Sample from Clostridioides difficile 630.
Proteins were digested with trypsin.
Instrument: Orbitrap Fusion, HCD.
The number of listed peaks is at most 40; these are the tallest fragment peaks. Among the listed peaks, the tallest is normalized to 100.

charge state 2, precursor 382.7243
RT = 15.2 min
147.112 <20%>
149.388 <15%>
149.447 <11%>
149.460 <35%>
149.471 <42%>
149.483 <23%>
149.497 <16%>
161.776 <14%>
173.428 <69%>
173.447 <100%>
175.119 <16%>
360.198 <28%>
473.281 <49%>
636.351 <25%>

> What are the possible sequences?
KYIGAGR 98%

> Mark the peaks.
473.281 [y5], 360.198 [y4], 636.351 [y6], 175.119 [y1]

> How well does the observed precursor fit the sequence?
Theoretical m/z = 382.7243, thus error = 0.0 ppm.

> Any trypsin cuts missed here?
1, namely after K1.

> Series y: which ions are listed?
y1, y4, y5 and y6.